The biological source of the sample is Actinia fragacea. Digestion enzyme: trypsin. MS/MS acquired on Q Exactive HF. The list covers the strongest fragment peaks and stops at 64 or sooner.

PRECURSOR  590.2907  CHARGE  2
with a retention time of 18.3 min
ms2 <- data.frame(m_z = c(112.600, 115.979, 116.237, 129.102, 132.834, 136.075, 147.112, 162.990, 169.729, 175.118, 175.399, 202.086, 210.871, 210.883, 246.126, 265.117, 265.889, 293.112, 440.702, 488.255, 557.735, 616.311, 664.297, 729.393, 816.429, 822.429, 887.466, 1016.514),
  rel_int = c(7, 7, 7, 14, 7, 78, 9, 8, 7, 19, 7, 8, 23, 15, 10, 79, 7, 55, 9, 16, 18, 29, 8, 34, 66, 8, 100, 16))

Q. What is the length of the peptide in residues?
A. Peptide length = 10 residues.

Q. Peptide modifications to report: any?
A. No.

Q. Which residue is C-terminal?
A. Arginine, R.

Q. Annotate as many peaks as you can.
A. y1 +R (175.118); y4 +NAQ (488.255); y5 +Q (616.311); y6 +L (729.393); y7 +S (816.429); y8 +A (887.466); y9 +E (1016.514); b2 +YE (293.112); a2 (265.117); immonium Y (136.075)

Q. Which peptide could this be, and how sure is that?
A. YEASLQNAQR - secure, 99%

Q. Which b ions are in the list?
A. b2.

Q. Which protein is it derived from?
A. Major antigen-like (LOC116302485, A0A6P8ILG1, Actinia tenebrosa), residues 253 to 262.

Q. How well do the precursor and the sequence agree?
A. Expected m/z 590.2913; deviation -1.0 ppm.